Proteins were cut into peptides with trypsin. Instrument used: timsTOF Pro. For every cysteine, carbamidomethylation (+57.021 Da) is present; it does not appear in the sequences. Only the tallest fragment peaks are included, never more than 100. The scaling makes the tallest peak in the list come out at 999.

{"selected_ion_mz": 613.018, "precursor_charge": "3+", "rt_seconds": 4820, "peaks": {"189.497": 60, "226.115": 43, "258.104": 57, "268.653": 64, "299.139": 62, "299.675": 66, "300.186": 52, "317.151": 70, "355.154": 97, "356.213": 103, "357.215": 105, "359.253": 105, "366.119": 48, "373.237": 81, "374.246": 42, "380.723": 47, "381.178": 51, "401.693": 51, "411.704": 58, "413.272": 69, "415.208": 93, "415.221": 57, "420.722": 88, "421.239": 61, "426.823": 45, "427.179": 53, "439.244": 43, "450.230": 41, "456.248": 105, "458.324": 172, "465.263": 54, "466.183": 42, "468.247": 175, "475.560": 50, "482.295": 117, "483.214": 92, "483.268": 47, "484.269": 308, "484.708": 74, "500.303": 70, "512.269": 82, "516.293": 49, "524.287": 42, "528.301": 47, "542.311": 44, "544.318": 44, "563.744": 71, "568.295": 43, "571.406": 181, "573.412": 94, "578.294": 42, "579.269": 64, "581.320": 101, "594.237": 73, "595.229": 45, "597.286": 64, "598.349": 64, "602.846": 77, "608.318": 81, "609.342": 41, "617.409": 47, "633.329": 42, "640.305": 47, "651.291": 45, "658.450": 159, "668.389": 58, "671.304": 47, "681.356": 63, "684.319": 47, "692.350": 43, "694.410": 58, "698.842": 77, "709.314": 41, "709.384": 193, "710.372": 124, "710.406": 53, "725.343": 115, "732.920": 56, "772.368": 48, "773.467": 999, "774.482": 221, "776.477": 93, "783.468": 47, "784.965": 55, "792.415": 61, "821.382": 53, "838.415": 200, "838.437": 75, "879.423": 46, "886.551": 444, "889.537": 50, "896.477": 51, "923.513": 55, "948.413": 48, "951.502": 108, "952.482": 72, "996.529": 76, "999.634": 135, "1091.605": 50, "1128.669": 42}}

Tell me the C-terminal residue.
Lysine (K)

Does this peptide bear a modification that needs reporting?
Nope.

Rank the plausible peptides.
ILEQPQELLDSIVLVK
Certainty: 0.99

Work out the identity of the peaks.
  773.467 y7
  886.551 y8
  484.269 b4
  838.415 b7
  709.384 b6
  571.406 y5
  458.324 y4
  658.450 y6
  999.634 y9
  951.502 b8
  356.213 b3
  581.320 b5
  355.154 int. EQP
  483.214 int. EQPQ
  413.272 int. SIVL
  668.389 y12-18(2+)
  732.920 y13-17(2+)
  923.513 a8
  821.382 b7-17
  300.186 int. SIV
  692.350 b6-17
  1128.669 y10

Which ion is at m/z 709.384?
The peak at m/z 709.384 is assigned to b6, which represents the first 6 residues (ILEQPQ), charge 1+.

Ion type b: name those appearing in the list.
b3, b4, b5, b6, b7 and b8.

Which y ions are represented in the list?
y4, y5, y6, y7, y8, y9 and y10.